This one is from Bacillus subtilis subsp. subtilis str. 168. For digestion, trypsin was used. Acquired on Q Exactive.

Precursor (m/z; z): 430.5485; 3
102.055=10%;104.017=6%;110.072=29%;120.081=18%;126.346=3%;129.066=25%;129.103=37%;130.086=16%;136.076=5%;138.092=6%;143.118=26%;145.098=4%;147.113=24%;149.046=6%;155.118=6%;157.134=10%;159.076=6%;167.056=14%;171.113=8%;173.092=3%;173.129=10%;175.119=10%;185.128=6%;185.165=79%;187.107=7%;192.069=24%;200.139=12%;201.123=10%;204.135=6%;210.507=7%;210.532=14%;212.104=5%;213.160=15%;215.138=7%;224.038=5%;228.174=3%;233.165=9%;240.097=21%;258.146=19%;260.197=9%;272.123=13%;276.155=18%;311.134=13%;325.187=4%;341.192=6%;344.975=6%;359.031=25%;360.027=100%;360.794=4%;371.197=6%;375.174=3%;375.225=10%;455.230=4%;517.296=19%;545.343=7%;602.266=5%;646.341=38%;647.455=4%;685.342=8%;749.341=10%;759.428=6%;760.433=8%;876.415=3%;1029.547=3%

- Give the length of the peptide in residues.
  It contains 11 residues.

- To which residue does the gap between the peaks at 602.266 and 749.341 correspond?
  The distance between the peaks is 147.075, which fits the residue mass of phenylalanine (F), 147.068.

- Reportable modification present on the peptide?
  Yes. Present: oxidation on M7.

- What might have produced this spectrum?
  {"EQAVLFM[+15.9949]NHGK": "99%"}

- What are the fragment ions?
  147.11 = y1 +K, 204.14 = y2 +G, 341.19 = y3 +H, 455.23 = y4 +N, 602.27 = y5 +M[+15.9949], 749.34 = y6 +F, 375.17 = y6^2, 129.10 = y1-H2O, 130.09 = y1-NH3, 187.11 = y2-NH3, 685.34 = y6-CH4SO, 240.10 = b2-H2O, 311.13 = b3-H2O, 102.06 = a1, 110.07 = immonium H, 120.08 = immonium F

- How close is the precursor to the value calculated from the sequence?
  We calculate m/z 430.5484, so the error is +0.2 ppm.

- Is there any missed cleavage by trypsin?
  No.

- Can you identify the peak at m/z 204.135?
  Assignment for m/z 204.135: y2, i.e. the last 2 residues (GK), charge 1+.